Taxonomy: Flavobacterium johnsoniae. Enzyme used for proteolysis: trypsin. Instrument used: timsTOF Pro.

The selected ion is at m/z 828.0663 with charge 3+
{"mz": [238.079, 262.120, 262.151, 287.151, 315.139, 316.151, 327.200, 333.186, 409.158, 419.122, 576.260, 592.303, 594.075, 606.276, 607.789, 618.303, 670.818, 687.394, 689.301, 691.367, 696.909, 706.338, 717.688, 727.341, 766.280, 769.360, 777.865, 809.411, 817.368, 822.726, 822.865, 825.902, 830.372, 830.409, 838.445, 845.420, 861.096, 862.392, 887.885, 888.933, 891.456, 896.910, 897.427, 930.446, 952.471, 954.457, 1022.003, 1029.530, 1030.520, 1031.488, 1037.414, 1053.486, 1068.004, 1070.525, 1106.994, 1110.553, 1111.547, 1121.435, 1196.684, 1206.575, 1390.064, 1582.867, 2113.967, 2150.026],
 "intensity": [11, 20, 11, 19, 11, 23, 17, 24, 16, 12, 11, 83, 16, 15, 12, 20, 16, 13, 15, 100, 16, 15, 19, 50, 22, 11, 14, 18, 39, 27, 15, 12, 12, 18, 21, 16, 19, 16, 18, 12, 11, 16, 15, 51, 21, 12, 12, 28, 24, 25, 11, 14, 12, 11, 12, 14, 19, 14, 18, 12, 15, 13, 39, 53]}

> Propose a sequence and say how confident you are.
* WQPYNQLVNNDGTNFVSTAASR | firm, 99%

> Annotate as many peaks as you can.
262.120 NF internal, 262.151 y2, 287.151 a2, 315.139 b2, 327.200 LVN internal, 333.186 y3, 592.303 y6, 689.301 b5, 691.367 y7, 727.341 y14 2+, 817.368 b6, 838.445 y8, 888.933 y17-NH3 2+, 897.427 y17 2+, 930.446 b7, 952.471 y9, 954.457 y18 2+, 1029.530 b8, 1110.553 y11, 1111.547 y11 isotope, 2150.026 b19

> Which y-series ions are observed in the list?
y2, y3, y6, y7, y8, y9, y11, y14, y17 and y18.

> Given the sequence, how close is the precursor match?
We calculate m/z 828.0630, so the error is +3.9 ppm.